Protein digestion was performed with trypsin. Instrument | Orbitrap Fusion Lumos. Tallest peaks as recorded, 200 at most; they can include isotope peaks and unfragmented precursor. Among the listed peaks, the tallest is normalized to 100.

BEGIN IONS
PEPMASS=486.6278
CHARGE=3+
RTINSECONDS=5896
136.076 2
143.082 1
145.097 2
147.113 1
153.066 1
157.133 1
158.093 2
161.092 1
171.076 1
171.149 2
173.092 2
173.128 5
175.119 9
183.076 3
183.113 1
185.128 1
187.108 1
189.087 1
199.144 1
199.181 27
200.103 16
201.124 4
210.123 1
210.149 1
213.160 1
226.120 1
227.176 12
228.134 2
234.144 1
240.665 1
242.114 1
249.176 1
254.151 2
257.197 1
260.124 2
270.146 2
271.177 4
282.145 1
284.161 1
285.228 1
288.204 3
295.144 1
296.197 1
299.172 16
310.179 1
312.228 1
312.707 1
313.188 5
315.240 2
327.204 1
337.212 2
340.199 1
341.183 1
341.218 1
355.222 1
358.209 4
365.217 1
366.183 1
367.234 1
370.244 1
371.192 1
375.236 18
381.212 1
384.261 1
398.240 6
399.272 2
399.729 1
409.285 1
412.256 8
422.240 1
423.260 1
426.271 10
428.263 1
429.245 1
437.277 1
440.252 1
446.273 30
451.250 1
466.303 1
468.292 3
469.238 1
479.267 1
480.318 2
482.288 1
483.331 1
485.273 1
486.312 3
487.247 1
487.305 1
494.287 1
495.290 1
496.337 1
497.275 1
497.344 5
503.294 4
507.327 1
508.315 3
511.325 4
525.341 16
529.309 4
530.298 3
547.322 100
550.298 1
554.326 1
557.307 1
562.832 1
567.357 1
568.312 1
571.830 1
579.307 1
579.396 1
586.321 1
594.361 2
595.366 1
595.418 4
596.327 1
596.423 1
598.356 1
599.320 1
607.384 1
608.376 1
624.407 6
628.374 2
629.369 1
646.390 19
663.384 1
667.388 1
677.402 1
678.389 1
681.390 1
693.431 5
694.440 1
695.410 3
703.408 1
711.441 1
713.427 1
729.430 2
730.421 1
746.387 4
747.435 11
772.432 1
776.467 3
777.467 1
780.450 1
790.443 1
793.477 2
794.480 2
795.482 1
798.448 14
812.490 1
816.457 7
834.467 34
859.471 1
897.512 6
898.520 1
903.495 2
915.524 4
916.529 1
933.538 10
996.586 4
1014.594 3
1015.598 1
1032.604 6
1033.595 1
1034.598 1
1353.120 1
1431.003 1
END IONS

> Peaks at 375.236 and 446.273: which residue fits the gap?
The observed gap, 71.037, agrees with the residue mass of alanine (A), 71.037.

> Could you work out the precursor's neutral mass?
1456.862 Da, the result of (m/z minus 1.00728) times 3.

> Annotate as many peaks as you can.
y1 +R = 175.119; y2 +L = 288.204; y3 +S = 375.236; y4 +A = 446.273; y5 +T = 547.322; y6 +V = 646.390; y7 +T = 747.435; y8 +S = 834.467; y9 +V = 933.538; y10 +V = 1032.604; b2 +LI = 227.176; b4 +AQ = 426.271; b5 +V = 525.341; b6 +V = 624.407; b7 +S = 711.441; b8 +T = 812.490; y1-NH3 = 158.093; y2-NH3 = 271.177; y3-NH3 = 358.209; y4-H2O = 428.263; y4-NH3 = 429.245; y5-H2O = 529.309; y5-NH3 = 530.298; y6-H2O = 628.374; y6-NH3 = 629.369; y7-H2O = 729.430; y7-H2O(2+) = 365.217; y8-H2O = 816.457; y9-H2O = 915.524; y10-H2O = 1014.594; y11-H2O(2+) = 571.830; b5-H2O = 507.327; b5-NH3 = 508.315; b6-NH3 = 607.384; b7-H2O = 693.431; b8-H2O = 794.480; a2 = 199.181; a5 = 497.344; internal TA-CO = 145.097; internal IA-CO = 157.133; internal ST-CO = 161.092; internal ST-H2O = 171.076; internal VV-CO = 171.149; internal TA = 173.092; internal TV-CO = 173.128; internal TV-H2O = 183.113; internal IA = 185.128; internal VS = 187.108; internal ST = 189.087; internal VV = 199.144; internal AQ = 200.103; internal TV = 201.124; internal QV = 228.134; internal TAS-H2O = 242.114; internal TAS = 260.124; internal AQV = 299.172; internal IAQ = 313.188; internal QVV = 327.204; internal AQVV = 398.240; internal IAQV = 412.256; b7-H2O+i = 694.440; b8-H2O+i = 795.482; y9-H2O+i = 916.529; y10-H2O+i = 1015.598

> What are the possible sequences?
- LIAQVVSTVTASLR 99%
Probably co-isolated: LLFFAFSK [z=2] - y1 = 147.113; y2 = 234.144; y3 = 381.212; y5 = 599.320; y6 = 746.387; y7 = 859.471